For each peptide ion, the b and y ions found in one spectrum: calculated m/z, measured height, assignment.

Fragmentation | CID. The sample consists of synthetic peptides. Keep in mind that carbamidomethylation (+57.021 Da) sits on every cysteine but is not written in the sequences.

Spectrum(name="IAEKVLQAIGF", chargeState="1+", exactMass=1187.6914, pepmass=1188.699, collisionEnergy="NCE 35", ms2={442.266: (2, "b4"), 541.334: (6, "b5"), 654.419: (12, "b6"), 747.440: (2, "y7"), 782.477: (23, "b7"), 853.514: (29, "b8"), 875.535: (3, "y8"), 966.598: (100, "b9"), 1004.578: (2, "y9"), 1023.620: (23, "b10")})

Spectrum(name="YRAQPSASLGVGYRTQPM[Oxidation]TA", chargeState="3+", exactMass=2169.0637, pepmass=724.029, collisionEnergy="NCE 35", ms2={435.191: (17, "y4"), 516.267: (2, "b10^2"), 563.249: (1, "y5"), 565.801: (7, "b11^2"), 594.312: (5, "b12^2"), 655.332: (2, "y12^2"), 664.297: (2, "y6"), 675.844: (5, "b13^2"), 698.848: (3, "y13^2"), 703.352: (4, "b6"), 753.894: (8, "b14^2"), 804.418: (7, "b15^2"), 820.398: (2, "y7"), 861.421: (1, "b8"), 868.447: (100, "b16^2"), 925.957: (2, "y18^2"), 983.461: (6, "y8"), 990.491: (7, "b18^2"), 1040.483: (3, "y9")})

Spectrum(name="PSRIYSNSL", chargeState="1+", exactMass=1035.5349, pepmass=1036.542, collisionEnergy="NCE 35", ms2={333.177: (2, "y3"), 341.193: (43, "b3"), 420.209: (3, "y4"), 454.277: (15, "b4"), 583.272: (8, "y5"), 617.341: (18, "b5"), 696.356: (5, "y6"), 704.373: (13, "b6"), 818.416: (73, "b7"), 852.457: (56, "y7"), 905.448: (100, "b8"), 939.489: (22, "y8")})